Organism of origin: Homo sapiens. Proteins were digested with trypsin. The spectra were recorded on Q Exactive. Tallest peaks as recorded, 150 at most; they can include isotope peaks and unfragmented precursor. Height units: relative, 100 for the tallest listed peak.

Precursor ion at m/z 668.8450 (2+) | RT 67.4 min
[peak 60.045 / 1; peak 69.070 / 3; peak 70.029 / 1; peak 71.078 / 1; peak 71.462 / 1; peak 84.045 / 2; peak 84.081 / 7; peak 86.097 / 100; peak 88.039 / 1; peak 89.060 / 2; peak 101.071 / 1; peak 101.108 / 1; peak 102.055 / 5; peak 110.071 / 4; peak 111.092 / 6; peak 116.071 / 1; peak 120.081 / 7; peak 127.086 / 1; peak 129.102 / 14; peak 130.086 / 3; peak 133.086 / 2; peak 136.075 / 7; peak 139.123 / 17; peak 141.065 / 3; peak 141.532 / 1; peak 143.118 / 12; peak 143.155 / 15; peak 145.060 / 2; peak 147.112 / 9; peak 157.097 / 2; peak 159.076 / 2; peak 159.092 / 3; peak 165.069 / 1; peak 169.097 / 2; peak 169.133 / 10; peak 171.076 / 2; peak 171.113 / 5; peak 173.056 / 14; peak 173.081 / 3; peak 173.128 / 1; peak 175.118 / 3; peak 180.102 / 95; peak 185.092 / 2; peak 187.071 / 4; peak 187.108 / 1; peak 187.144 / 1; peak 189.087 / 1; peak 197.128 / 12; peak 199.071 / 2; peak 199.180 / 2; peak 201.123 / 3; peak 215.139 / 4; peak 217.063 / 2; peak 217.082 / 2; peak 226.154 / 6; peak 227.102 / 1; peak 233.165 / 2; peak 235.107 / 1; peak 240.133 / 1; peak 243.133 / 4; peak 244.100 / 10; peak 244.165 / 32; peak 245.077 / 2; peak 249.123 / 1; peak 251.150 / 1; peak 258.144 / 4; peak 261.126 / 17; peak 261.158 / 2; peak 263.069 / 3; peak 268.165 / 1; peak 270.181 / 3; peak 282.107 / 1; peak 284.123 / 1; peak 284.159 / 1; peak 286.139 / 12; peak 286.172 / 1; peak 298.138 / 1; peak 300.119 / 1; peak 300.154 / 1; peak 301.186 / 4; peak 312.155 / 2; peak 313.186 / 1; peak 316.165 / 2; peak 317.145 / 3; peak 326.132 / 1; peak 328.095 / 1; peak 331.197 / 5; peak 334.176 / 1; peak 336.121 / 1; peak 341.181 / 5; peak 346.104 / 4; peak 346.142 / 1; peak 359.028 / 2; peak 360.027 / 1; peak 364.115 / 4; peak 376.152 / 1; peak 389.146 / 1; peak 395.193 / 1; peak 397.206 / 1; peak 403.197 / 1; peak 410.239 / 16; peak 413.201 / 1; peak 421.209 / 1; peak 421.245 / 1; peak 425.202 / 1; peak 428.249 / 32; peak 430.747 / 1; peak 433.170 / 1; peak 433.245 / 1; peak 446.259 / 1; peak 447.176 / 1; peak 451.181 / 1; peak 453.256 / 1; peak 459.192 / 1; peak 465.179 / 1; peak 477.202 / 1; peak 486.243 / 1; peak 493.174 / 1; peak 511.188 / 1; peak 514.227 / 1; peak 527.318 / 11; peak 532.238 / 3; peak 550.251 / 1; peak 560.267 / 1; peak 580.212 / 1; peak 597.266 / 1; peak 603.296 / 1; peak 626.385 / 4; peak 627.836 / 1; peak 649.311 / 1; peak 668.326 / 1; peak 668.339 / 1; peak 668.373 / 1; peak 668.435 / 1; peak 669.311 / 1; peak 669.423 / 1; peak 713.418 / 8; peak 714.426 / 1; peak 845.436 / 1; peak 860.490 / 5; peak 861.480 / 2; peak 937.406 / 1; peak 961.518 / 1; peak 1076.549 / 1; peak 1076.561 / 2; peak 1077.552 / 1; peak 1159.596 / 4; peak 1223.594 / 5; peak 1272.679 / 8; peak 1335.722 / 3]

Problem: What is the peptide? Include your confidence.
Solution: IM(+15.99)N(+0.98)TFSVVPSPK
Assignment confidence: 0.99
Also possible: none close

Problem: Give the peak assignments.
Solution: 147.112 = y1; 244.165 = y2; 331.197 = y3; 428.249 = y4; 527.318 = y5; 626.385 = y6; 713.418 = y7; 860.490 = y8; 430.747 = y8++; 1076.561 = y10; 1223.594 = y11; 261.126 = b2; 376.152 = b3; 477.202 = b4; 129.102 = y1-H2O; 130.086 = y1-NH3; 226.154 = y2-H2O; 313.186 = y3-H2O; 410.239 = y4-H2O; 1159.596 = y11-CH4SO; 603.296 = y11-H2O++; 197.128 = b2-CH4SO; 312.155 = b3-CH4SO; 413.201 = b4-CH4SO; 459.192 = b4-H2O; 560.267 = b5-CH4SO; 845.436 = b8-CH4SO; 157.097 = int(PS-CO); 169.097 = int(SV-H2O); 185.092 = int(PS); 187.108 = int(SV); 189.087 = int(N(+0.98)T-CO); 199.071 = int(N(+0.98)T-H2O); 217.082 = int(N(+0.98)T); 235.107 = int(FS); 249.123 = int(TF); 263.069 = int(M(+15.99)N(+0.98)); 284.159 = int(VPS); 316.165 = int(FSV-H2O); 334.176 = int(FSV); 346.104 = int(M(+15.99)N(+0.98)T-H2O); 364.115 = int(M(+15.99)N(+0.98)T); 433.245 = int(FSVV); 451.181 = int(N(+0.98)TFS); 511.188 = int(M(+15.99)N(+0.98)TF); 60.045 = S immonium; 84.081 = K-NH3 immonium; 86.097 = L/I immonium; 101.108 = K immonium; 120.081 = F immonium; 714.426 = y7 isotope

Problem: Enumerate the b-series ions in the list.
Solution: b2, b3 and b4.

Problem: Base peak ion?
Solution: You are looking at L/I immonium at m/z 86.097, which corresponds to the immonium ion of leucine or isoleucine.